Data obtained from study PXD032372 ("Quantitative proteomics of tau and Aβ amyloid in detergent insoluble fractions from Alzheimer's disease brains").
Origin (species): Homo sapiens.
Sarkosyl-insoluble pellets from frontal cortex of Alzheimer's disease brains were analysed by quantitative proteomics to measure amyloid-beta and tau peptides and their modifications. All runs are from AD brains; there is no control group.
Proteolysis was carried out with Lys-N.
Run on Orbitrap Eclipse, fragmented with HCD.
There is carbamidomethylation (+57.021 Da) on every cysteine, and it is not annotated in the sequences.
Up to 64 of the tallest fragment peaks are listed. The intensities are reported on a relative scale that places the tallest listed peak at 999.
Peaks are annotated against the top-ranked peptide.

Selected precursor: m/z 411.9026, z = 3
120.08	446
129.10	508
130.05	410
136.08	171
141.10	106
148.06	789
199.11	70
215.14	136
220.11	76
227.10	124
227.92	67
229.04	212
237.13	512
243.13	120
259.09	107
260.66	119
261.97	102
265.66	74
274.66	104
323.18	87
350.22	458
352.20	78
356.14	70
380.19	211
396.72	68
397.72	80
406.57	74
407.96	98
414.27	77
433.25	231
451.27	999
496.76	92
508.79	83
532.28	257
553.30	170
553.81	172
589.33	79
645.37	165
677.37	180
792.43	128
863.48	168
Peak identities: 532.28 y5; 645.37 y6 +L; 323.18 y6++; 792.43 y7 +F; 396.72 y7++; 863.48 y8 +A; 496.76 y9++ +E; 553.30 y10++ +L; 589.33 b5; 120.08 Imm-F
Best candidate: KLEAFLGRKGD (99%)
Error: -1.4 ppm
Cleavages seen: 6 of 10
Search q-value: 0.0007
Protein match: Sentrin-specific protease 8 (SENP8, Q96LD8)
Taxon: Homo sapiens
Precursor neutral mass: 1232.686 Da